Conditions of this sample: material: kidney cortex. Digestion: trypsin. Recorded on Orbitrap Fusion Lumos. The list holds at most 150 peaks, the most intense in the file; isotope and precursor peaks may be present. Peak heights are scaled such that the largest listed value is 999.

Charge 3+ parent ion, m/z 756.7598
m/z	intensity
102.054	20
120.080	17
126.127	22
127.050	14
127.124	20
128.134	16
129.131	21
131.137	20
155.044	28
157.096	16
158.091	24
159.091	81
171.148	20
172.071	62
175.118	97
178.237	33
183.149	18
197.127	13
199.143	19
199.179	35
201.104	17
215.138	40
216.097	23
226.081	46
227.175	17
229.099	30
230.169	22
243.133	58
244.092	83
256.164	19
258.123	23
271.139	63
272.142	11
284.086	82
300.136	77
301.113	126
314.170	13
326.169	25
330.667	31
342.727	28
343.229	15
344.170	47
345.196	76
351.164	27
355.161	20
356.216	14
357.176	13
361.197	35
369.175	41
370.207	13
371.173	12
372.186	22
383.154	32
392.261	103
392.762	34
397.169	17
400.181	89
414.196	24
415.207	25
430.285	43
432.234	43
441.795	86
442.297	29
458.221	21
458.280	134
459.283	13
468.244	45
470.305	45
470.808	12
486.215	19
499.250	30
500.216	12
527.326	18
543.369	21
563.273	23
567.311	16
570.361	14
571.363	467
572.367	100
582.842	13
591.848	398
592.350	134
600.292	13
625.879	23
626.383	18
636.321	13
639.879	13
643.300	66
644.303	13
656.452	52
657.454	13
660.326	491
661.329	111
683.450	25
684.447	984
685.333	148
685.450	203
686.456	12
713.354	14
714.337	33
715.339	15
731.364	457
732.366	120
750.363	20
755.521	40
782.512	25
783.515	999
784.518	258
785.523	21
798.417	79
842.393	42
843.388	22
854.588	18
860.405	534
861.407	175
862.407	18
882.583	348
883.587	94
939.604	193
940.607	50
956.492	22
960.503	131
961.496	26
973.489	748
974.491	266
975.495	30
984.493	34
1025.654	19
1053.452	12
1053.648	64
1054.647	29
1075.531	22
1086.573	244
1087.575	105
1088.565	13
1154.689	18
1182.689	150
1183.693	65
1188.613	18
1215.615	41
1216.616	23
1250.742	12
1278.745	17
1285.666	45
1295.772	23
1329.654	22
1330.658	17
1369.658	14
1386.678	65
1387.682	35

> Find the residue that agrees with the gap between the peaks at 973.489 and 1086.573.
Peak-to-peak difference 113.084; matches leucine or isoleucine (L/I), residue mass 113.084.

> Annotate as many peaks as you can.
175.118 = y1, 361.197 = y2, 432.234 = y3, 563.273 = y4, 660.326 = y5, 330.667 = y5 2+, 731.364 = y6, 860.405 = y7, 973.489 = y8, 1086.573 = y9, 1215.615 = y10, 1329.654 = y11, 1386.678 = y12, 345.196 = b1, 458.280 = b2, 571.363 = b3, 684.447 = b4, 783.515 = b5, 882.583 = b6, 939.604 = b7, 1053.648 = b8, 1182.689 = b9, 1295.772 = b10, 158.091 = y1-NH3, 344.170 = y2-NH3, 415.207 = y3-NH3, 643.300 = y5-NH3, 714.337 = y6-NH3, 842.393 = y7-H2O, 1369.658 = y12-NH3, 685.333 = y12-NH3 2+, 1278.745 = b10-NH3, 430.285 = a2, 543.369 = a3, 656.452 = a4, 755.521 = a5, 854.588 = a6, 1025.654 = a8, 1154.689 = a9, 157.096 = int(VG), 171.148 = int(VV-CO), 172.071 = int(GN), 199.143 = int(VV), 199.179 = int(IL-CO), 201.104 = int(PM-CO), 215.138 = int(EI-CO), 216.097 = int(NE-CO), 226.081 = int(NE-H2O), 227.175 = int(IL), 229.099 = int(PM), 243.133 = int(EI), 244.092 = int(NE), 256.164 = int(VVG), 258.123 = int(AW), 271.139 = int(VGN), 300.136 = int(APM), 301.113 = int(GNE), 314.170 = int(IEA), 356.216 = int(EII), 357.176 = int(NEI), 370.207 = int(VVGN), 371.173 = int(APMA), 400.181 = int(VGNE), 414.196 = int(GNEI), 486.215 = int(PMAW), 102.054 = imm(E), 159.091 = imm(W), 230.169 = intact tag, 126.127 = reporter, 127.124 = reporter, 128.134 = reporter, 129.131 = reporter, 131.137 = reporter, 272.142 = int(VGN) 13C, 459.283 = b2 13C, 572.367 = b3 13C, 644.303 = y5-NH3 13C, 657.454 = a4 13C, 661.329 = y5 13C, 685.450 = b4 13C, 686.456 = b4 13C2, 715.339 = y6-NH3 13C, 732.366 = y6 13C, 784.518 = b5 13C, 785.523 = b5 13C2, 861.407 = y7 13C, 862.407 = y7 13C2, 883.587 = b6 13C, 940.607 = b7 13C, 974.491 = y8 13C, 975.495 = y8 13C2, 1054.647 = b8 13C, 1087.575 = y9 13C, 1183.693 = b9 13C, 1216.616 = y10 13C, 1330.658 = y11 13C, 1387.682 = y12 13C

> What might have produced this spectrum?
(+229.16)-DILIVVGNEIIEAPMAWR
Estimated confidence: almost certain

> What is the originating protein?
Glycine amidinotransferase (GATM, A0ABI8A4C5), residues 202 to 219 (other genes whose proteins hold it: 1).

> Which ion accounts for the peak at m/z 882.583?
The ion b6 accounts for m/z 882.583: the first 6 residues (DILIVV), charge 1+.